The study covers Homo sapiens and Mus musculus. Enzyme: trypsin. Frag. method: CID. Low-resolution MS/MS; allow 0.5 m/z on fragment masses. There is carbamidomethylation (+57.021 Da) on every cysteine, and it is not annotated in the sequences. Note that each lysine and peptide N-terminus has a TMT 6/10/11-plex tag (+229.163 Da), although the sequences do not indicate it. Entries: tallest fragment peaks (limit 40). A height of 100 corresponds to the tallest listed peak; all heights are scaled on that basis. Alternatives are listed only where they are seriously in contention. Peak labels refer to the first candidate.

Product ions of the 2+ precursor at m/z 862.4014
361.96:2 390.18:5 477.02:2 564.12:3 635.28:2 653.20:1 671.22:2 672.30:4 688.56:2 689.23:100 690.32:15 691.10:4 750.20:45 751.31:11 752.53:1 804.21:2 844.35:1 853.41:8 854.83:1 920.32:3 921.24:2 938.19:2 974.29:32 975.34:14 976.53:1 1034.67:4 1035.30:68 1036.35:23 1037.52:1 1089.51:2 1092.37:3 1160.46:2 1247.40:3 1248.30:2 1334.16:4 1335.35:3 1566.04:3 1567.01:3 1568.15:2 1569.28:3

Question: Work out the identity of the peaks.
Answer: y7 689.23, y8 +D 804.21, y10 +GL 974.29, y12 +AD 1160.46, y13 +S 1247.40, b1 +C 390.18, b3 +SS 564.12, b4 +A 635.28, b5 +D 750.20, b7 +GL 920.32, b8 +D 1035.30, b9 +G 1092.37, y7-H2O 671.22, y7-NH3 672.30, precursor-H2O++ 853.41, y7 13C 690.32, b5 13C 751.31, b7 13C 921.24, y10 13C 975.34, b8 13C 1036.35, y13 13C 1248.30

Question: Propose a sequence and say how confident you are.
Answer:
  CSSADGLDGPTMGAR (secure, 99%)

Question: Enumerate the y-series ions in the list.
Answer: y7, y8, y10, y12 and y13.

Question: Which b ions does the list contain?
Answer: b1, b3, b4, b5, b7, b8 and b9.